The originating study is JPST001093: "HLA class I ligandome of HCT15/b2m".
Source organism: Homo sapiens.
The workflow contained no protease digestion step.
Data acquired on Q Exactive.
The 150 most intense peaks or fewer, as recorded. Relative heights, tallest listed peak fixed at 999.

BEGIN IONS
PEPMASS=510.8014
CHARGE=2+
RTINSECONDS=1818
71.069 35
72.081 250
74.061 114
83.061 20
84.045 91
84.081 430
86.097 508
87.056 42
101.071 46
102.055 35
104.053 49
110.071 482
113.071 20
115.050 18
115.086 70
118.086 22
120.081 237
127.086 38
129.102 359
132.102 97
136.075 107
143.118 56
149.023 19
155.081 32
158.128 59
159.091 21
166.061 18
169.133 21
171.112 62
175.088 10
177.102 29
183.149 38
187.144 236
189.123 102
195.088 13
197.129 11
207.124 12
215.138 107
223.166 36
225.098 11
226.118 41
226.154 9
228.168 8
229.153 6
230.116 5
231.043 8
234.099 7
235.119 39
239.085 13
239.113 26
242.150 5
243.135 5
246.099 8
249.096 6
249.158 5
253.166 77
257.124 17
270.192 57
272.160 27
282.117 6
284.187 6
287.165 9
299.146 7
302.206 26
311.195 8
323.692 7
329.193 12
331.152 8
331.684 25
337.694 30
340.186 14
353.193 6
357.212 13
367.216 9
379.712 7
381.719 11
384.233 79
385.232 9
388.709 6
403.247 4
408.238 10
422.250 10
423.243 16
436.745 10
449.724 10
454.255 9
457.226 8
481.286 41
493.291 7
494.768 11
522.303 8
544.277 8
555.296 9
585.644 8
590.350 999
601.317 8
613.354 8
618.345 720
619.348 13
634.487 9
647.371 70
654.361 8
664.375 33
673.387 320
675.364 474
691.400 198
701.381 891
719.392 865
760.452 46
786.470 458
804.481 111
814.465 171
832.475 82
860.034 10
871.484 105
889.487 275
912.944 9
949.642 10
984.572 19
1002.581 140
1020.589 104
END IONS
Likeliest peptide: LRNPHTLGL (prob. 99%)
Formula: C45H77N15O12
Intensity explained: 59%
Backbone bonds with an ion: 8 of 8
Taxon: Homo sapiens
What each peak is:
  132.102 y1 +L
  189.123 y2 +G
  302.206 y3 +L
  454.255 y8²⁺
  270.192 b2 +LR
  384.233 b3 +N
  481.286 b4 +P
  618.345 b5 +H
  719.392 b6 +T
  832.475 b7 +L
  171.112 y2-H2O
  522.303 y5-H2O
  253.166 b2-NH3
  601.317 b5-NH3
  701.381 b6-H2O
  814.465 b7-H2O
  871.484 b8-H2O
  590.350 a5
  691.400 a6
  804.481 a7
  1020.589 precursor
  187.144 internal-TL-CO
  197.129 internal-TL-H2O
  207.124 internal-PH-CO
  215.138 internal-TL
  235.119 internal-PH
  239.113 internal-HT
  272.160 internal-TLG
  74.061 imm(T)
  86.097 imm(L/I)
  87.056 imm(N)
  110.071 imm(H)
  619.348 b5 M+1